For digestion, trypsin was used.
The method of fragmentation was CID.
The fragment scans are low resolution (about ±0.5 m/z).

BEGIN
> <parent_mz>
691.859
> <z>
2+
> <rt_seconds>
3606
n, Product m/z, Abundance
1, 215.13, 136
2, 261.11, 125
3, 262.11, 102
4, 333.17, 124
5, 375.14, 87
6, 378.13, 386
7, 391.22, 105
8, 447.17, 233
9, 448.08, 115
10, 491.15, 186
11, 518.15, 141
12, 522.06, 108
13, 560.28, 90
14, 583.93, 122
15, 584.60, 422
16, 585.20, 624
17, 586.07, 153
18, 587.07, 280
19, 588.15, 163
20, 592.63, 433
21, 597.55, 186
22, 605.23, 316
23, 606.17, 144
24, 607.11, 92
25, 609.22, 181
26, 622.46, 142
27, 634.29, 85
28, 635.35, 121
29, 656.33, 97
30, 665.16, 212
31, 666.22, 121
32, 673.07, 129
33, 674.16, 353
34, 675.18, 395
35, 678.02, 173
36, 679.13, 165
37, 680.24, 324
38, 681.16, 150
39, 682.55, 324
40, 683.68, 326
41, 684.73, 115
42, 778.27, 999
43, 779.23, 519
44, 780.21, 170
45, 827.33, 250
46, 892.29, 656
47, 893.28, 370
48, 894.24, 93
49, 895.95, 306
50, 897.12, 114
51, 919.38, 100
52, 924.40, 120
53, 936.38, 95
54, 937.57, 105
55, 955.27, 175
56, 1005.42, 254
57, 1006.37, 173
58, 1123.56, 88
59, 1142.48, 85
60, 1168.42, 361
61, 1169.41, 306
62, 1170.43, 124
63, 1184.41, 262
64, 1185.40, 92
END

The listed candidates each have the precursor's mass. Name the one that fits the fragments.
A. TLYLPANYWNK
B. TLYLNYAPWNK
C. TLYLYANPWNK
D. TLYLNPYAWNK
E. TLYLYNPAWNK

The peptide is TLYLNPYAWNK (D). Number of matched b and y ions: 11 for A, 12 for B, 10 for C, 14 for D and 11 for E.

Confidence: 99%
Assigned peaks: {"778.27": "y6", "892.29": "y7", "585.20": "y9 2+", "779.23": "y6 13C", "378.13": "b3", "893.28": "y7 13C", "1168.42": "y9", "682.55": "precursor-H2O 2+", "605.23": "b5", "1169.41": "y9 13C", "1005.42": "y8", "447.17": "y3", "491.15": "b4", "1006.37": "y8 13C", "606.17": "b5 13C", "518.15": "y4", "215.13": "b2", "261.11": "y2", "919.38": "b8-NH3", "936.38": "b8"}